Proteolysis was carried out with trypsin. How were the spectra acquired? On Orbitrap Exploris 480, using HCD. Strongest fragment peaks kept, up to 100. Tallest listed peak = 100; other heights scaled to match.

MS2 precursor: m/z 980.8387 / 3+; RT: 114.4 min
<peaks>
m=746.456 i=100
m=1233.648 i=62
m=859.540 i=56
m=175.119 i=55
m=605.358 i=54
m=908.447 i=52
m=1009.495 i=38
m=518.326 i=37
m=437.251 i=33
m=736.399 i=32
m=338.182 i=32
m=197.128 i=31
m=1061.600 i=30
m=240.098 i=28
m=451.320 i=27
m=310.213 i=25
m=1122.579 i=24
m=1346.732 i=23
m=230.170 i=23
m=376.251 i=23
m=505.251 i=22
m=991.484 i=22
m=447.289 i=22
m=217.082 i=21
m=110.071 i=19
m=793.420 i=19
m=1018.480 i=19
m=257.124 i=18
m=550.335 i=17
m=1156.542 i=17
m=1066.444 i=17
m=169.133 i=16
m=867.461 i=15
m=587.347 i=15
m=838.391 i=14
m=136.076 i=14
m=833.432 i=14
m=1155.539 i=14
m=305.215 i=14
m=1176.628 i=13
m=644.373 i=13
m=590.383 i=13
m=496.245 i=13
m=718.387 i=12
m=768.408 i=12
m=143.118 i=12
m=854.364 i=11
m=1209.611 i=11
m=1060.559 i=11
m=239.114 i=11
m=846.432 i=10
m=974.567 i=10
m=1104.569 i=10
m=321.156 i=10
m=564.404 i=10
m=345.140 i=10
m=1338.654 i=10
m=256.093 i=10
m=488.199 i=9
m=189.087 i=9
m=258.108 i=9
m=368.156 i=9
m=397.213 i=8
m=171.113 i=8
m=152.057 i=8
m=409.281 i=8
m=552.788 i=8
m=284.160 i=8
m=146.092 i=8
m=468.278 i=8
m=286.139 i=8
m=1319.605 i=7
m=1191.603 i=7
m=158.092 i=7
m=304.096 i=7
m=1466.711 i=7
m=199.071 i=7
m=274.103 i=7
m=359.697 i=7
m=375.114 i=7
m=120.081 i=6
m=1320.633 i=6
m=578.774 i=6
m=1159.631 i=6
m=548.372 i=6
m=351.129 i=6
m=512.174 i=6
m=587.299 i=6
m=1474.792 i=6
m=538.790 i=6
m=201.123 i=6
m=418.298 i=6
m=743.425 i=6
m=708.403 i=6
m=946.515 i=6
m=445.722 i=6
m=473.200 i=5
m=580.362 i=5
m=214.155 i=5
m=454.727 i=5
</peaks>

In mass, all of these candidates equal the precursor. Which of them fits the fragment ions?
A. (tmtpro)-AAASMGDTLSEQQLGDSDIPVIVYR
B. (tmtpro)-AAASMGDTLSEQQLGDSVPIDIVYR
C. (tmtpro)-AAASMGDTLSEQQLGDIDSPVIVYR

A, peptide (tmtpro)-AAASMGDTLSEQQLGDSDIPVIVYR. Matching b and y ions: 24 for A, 22 for B and 22 for C.

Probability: 99%
Assigned peaks: 746.456 = y6 | 1233.648 = y11 | 859.540 = y7 | 175.119 = y1 | 605.358 = b4 | 908.447 = b7 | 1009.495 = b8 | 518.326 = b3 | 437.251 = y3 | 736.399 = b5 | 338.182 = y2 | 197.128 = int PV | 1061.600 = y9 | 240.098 = int EQ-H2O | 310.213 = int IPV | 1122.579 = b9 | 1346.732 = y12 | 376.251 = b1 | 991.484 = b8-H2O | 447.289 = b2 | 217.082 = int DT | 793.420 = b6 | 257.124 = int QQ | 550.335 = y4 | 169.133 = int PV-CO | 587.347 = b4-H2O | 136.076 = imm. Y | 305.215 = whole tag | 1176.628 = y10 | 718.387 = b5-H2O | 143.118 = int LG-CO | 1209.611 = b10 | 974.567 = y8 | 1104.569 = b9-H2O | 321.156 = y2-NH3 | 345.140 = int SEQ | 1338.654 = b11 | 256.093 = int GDT-H2O | 189.087 = int DT-CO | 258.108 = int EQ | 171.113 = int LG | 409.281 = int PVIV | 286.139 = int LGD | 1191.603 = b10-H2O | 158.092 = y1-NH3 | 304.096 = int MGD | 1466.711 = b12 | 199.071 = int DT-H2O | 274.103 = int GDT | 375.114 = int GDSD | 1320.633 = b11-H2O | 1474.792 = y13 | 201.123 = int LS | 708.403 = a5 | 473.200 = int SEQQ